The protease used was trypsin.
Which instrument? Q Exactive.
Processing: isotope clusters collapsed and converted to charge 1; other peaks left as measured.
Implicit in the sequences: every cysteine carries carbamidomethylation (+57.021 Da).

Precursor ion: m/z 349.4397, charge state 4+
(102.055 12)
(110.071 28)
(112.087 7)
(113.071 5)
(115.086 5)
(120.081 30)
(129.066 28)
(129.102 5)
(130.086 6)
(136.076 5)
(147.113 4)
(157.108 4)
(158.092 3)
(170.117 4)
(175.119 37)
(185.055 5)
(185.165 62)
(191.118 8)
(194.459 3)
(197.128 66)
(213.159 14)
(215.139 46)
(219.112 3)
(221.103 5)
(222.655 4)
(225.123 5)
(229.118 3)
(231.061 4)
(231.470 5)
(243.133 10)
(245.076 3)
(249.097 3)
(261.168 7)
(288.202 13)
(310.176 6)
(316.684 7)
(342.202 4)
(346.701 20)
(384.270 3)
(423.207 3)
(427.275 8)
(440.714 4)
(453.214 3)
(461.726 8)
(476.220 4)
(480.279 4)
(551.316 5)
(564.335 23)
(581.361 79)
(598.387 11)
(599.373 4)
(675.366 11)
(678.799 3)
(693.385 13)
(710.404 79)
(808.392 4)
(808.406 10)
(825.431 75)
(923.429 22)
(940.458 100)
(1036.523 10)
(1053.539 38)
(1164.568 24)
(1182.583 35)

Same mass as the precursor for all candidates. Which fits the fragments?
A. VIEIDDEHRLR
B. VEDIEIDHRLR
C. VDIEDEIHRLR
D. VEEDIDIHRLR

Candidate A: VIEIDDEHRLR. Matched fragment ions of the b and y series: 13 for A, 7 for B, 6 for C and 7 for D.

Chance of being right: 0.99
Peaks accounted for: y1 175.119; y2 288.202; y3²⁺ 222.655; y4 581.361; y4³⁺ 194.459; y5 710.404; y6 825.431; y7 940.458; y8 1053.539; y9 1182.583; b2 213.159; b3 342.202; b8²⁺ 476.220; y1-H2O 157.108; y1-NH3 158.092; y3-NH3 427.275; y4-NH3 564.335; y5-H2O²⁺ 346.701; y6-NH3 808.406; y7-NH3 923.429; y7-H2O²⁺ 461.726; y8-NH3 1036.523; y9-H2O 1164.568; a2 185.165; internal IE-CO 215.139; internal IE-H2O 225.123; internal ID 229.118; internal DD 231.061; internal IE 243.133; internal DE 245.076; internal EHR 423.207; imm. E 102.055; imm. H 110.071; imm. R-NH3 112.087